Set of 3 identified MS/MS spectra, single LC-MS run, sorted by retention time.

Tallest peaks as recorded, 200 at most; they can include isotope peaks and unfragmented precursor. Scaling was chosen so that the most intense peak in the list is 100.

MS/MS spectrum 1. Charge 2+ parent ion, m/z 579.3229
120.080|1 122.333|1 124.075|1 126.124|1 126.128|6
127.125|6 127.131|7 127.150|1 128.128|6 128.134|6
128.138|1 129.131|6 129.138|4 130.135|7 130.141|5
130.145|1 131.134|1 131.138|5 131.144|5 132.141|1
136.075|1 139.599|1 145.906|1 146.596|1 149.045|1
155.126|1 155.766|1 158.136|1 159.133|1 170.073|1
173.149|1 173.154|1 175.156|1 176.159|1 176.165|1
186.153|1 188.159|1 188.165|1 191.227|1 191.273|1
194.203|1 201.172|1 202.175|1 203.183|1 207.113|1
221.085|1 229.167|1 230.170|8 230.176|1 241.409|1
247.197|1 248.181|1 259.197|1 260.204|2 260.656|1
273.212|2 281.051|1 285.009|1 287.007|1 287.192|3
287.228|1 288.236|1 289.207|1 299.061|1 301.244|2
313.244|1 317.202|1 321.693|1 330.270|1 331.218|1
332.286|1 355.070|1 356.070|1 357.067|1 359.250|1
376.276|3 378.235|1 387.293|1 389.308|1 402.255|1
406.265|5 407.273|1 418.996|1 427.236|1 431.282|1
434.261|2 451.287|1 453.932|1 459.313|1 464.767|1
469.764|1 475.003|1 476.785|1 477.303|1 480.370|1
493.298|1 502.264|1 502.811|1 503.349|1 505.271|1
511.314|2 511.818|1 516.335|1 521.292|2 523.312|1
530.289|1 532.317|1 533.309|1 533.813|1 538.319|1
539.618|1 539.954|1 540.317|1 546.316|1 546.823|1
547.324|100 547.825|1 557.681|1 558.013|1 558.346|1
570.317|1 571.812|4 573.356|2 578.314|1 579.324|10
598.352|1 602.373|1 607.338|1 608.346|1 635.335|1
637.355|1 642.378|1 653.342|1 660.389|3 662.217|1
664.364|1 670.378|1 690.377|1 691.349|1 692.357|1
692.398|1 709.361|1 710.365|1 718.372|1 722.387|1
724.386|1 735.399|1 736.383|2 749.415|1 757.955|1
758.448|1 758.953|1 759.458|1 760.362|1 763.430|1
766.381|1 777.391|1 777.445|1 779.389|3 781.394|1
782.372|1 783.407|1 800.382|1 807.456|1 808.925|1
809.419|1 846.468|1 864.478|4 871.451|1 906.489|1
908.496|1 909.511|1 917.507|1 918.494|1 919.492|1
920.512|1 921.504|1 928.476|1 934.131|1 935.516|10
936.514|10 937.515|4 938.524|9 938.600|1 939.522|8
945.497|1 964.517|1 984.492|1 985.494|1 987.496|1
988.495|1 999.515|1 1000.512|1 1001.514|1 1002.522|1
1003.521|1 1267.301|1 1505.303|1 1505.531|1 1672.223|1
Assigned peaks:
| m/z | ion |
|---|---|
| 376.276 | y1 |
| 523.312 | y2 |
| 637.355 | y4 |
| 724.386 | y5 |
| 871.451 | y6 |
| 287.192 | b1 |
| 434.261 | b2 |
| 521.292 | b3 |
| 635.335 | b5 |
| 782.372 | b6 |
| 359.250 | y1-NH3 |
| 459.313 | y2-CH4SO |
| 516.335 | y3-CH4SO |
| 573.356 | y4-CH4SO |
| 660.389 | y5-CH4SO |
| 807.456 | y6-CH4SO |
| 718.372 | b6-CH4SO |
| 259.197 | a1 |
| 406.265 | a2 |
| 493.298 | a3 |
| 607.338 | a5 |
| 547.324 | p-CH4SO++ |
| 570.317 | p-H2O++ |
| 579.324 | p++ |
| 120.080 | imm. F |
| 230.170 | tag ion |
| 126.124 | reporter |
| 126.128 | reporter |
| 127.125 | reporter |
| 127.131 | reporter |
| 128.128 | reporter |
| 128.134 | reporter |
| 128.138 | reporter |
| 129.131 | reporter |
| 129.138 | reporter |
| 130.135 | reporter |
| 130.141 | reporter |
| 130.145 | reporter |
| 131.134 | reporter |
| 131.138 | reporter |
| 131.144 | reporter |
| 132.141 | reporter 13C |
| 547.825 | p-CH4SO++ 13C |
Leading candidate: [TMT6plex]-GFSGGM[Oxidation]K[TMT6plex] [probable]
Modifications: a TMT 6/10/11-plex tag on the N-terminus, oxidation on M6 and a TMT 6/10/11-plex tag on K7
Mass error: -0.3 ppm
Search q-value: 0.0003

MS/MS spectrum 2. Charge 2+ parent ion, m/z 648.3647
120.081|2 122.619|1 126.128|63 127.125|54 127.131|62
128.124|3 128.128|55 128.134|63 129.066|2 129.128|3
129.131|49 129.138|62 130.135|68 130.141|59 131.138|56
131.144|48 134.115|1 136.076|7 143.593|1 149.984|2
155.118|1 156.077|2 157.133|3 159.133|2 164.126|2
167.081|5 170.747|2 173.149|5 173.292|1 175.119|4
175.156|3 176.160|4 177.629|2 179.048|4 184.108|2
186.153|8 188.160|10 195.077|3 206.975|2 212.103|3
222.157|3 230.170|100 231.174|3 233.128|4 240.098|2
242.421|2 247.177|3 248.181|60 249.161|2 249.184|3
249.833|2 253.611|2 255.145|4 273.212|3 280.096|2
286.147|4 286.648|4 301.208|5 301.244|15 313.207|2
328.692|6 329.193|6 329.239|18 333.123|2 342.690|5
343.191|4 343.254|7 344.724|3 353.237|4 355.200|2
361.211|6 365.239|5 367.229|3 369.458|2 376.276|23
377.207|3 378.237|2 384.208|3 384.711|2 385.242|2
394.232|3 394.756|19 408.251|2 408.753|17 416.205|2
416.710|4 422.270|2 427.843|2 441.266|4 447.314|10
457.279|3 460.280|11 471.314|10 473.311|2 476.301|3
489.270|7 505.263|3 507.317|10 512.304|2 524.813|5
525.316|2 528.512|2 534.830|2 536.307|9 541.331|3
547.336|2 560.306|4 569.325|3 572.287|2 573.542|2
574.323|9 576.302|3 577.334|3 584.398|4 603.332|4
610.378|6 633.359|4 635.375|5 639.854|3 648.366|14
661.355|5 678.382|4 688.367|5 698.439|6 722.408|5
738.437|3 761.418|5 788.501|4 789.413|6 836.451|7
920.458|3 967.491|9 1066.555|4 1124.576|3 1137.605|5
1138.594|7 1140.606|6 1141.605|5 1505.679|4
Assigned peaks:
| m/z | ion |
|---|---|
| 376.276 | y1 |
| 507.317 | y2 |
| 635.375 | y3 |
| 722.408 | y4 |
| 836.451 | y5 |
| 967.491 | y6 |
| 329.239 | b1 |
| 460.280 | b2 |
| 574.323 | b3 |
| 661.355 | b4 |
| 789.413 | b5 |
| 920.458 | b6 |
| 301.244 | a1 |
| 633.359 | a4 |
| 761.418 | a5 |
| 639.854 | p-NH3++ |
| 648.366 | p++ |
| 333.123 | internal MNS |
| 230.170 | tag ion |
| 126.128 | reporter |
| 127.125 | reporter |
| 127.131 | reporter |
| 128.124 | reporter |
| 128.128 | reporter |
| 128.134 | reporter |
| 129.128 | reporter |
| 129.131 | reporter |
| 129.138 | reporter |
| 130.135 | reporter |
| 130.141 | reporter |
| 131.138 | reporter |
| 131.144 | reporter |
| 231.174 | tag ion 13C |
Leading candidate: [TMT6plex]-VMNSQMK[TMT6plex] [secure]
Modifications: a TMT 6/10/11-plex tag on the N-terminus and a TMT 6/10/11-plex tag on K7
Mass error: +0.4 ppm
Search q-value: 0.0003

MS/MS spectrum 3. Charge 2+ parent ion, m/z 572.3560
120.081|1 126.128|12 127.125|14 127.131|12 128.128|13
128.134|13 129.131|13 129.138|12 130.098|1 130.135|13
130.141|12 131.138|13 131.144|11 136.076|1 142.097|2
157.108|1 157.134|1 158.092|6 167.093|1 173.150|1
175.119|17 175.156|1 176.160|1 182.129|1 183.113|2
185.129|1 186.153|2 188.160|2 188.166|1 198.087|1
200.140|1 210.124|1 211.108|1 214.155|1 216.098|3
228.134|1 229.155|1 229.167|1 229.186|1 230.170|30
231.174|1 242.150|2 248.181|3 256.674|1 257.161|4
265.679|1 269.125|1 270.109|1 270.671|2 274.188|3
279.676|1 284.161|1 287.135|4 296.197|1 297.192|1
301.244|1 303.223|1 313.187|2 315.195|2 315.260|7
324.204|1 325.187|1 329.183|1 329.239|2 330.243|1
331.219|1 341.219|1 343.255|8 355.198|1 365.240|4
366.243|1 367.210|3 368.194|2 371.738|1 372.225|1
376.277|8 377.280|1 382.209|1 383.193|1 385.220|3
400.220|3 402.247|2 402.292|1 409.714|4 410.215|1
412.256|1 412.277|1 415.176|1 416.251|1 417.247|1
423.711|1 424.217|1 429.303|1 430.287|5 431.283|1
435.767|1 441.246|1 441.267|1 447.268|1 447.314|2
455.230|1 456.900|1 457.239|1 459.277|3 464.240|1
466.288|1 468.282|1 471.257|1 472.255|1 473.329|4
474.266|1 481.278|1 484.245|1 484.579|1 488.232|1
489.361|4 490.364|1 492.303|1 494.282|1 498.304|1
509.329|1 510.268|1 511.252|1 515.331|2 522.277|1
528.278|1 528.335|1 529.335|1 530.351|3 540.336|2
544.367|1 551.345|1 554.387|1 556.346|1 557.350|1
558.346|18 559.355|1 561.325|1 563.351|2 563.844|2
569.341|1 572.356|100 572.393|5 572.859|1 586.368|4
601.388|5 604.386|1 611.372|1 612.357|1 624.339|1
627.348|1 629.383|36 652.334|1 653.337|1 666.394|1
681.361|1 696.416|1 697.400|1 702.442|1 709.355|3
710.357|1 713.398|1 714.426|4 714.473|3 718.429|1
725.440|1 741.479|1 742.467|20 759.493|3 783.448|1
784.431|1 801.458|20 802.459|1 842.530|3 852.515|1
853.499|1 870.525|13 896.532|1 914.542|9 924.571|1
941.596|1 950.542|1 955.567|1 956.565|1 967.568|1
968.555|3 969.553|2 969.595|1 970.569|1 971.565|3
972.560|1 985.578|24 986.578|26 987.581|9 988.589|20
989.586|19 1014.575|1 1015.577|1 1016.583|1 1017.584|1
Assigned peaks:
| m/z | ion |
|---|---|
| 175.119 | y1 |
| 274.188 | y2 |
| 402.247 | y3 |
| 515.331 | y4 |
| 586.368 | y5 |
| 714.426 | y6 |
| 801.458 | y7 |
| 343.255 | b1 |
| 430.287 | b2 |
| 558.346 | b3 |
| 629.383 | b4 |
| 742.467 | b5 |
| 870.525 | b6 |
| 969.595 | b7 |
| 157.108 | y1-H2O |
| 158.092 | y1-NH3 |
| 257.161 | y2-NH3 |
| 385.220 | y3-NH3 |
| 498.304 | y4-NH3 |
| 569.341 | y5-NH3 |
| 697.400 | y6-NH3 |
| 783.448 | y7-H2O |
| 784.431 | y7-NH3 |
| 412.277 | b2-H2O |
| 540.336 | b3-H2O |
| 611.372 | b4-H2O |
| 612.357 | b4-NH3 |
| 725.440 | b5-NH3 |
| 852.515 | b6-H2O |
| 853.499 | b6-NH3 |
| 315.260 | a1 |
| 402.292 | a2 |
| 530.351 | a3 |
| 601.388 | a4 |
| 714.473 | a5 |
| 842.530 | a6 |
| 941.596 | a7 |
| 563.351 | p-H2O++ |
| 563.844 | p-NH3++ |
| 572.356 | p++ |
| 157.134 | internal AL-CO |
| 185.129 | internal AL |
| 198.087 | internal SQ-H2O |
| 200.140 | internal QV-CO |
| 214.155 | internal LQ-CO |
| 216.098 | internal SQ |
| 228.134 | internal QV |
| 242.150 | internal LQ |
| 269.125 | internal SQA-H2O |
| 287.135 | internal SQA |
| 313.187 | internal QAL |
| 341.219 | internal LQV |
| 400.220 | internal SQAL |
| 412.256 | internal ALQV |
| 441.246 | internal QALQ |
| 230.170 | tag ion |
| 126.128 | reporter |
| 127.125 | reporter |
| 127.131 | reporter |
| 128.128 | reporter |
| 128.134 | reporter |
| 129.131 | reporter |
| 129.138 | reporter |
| 130.135 | reporter |
| 130.141 | reporter |
| 131.138 | reporter |
| 131.144 | reporter |
| 231.174 | tag ion 13C |
| 572.859 | p++ 13C |
| 802.459 | y7 13C |
Leading candidate: [TMT6plex]-LSQALQVR [secure]
Modifications: a TMT 6/10/11-plex tag on the N-terminus
Mass error: +0.0 ppm
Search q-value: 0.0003

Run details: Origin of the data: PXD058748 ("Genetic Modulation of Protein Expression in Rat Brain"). The analysed material came from Rattus norvegicus. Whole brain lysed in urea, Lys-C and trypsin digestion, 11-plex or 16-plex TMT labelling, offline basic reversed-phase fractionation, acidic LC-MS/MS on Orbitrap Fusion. The sample: material: whole brain. Enzyme used for proteolysis: trypsin. The fragmentation method was HCD, and the measurements were made on Orbitrap Fusion.